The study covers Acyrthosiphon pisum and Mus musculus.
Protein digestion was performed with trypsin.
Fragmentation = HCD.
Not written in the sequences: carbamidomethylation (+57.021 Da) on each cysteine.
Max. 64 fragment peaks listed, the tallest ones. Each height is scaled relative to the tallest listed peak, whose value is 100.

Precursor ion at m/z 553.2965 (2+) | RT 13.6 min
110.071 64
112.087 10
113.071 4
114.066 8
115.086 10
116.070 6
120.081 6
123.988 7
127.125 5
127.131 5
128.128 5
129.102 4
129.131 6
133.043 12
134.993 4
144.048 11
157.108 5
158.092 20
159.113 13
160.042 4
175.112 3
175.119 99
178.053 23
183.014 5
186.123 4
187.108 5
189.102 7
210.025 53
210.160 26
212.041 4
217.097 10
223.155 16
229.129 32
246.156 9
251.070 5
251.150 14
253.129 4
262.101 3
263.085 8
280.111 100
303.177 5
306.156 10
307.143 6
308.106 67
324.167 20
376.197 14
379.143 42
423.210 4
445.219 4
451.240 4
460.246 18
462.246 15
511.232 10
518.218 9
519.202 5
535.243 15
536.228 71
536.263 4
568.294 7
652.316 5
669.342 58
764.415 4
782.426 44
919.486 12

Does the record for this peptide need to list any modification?
No, there is none to report.

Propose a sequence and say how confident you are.
SVHLTQHQR
Estimated confidence: 0.99

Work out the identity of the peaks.
immonium H at 110.07 | immonium R-NH3 at 112.09 | y1-H2O at 157.11 | y1-NH3 at 158.09 | a2 at 159.11 | y1 at 175.12 | b2 at 187.11 | y2 at 303.18 | b3-H2O at 306.16 | b3 at 324.17 | y3-NH3 at 423.21 | y7-H2O^2 at 451.24 | y7^2 at 460.25 | y4 at 568.29 | y5-NH3 at 652.32 | y5 at 669.34 | y6-H2O at 764.42 | y6 at 782.43 | y7 at 919.49

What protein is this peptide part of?
Zinc finger protein 655 (Znf655, Q9CZP3, Mus musculus), residues 346 to 354; it is shared, with other genes numbering 2.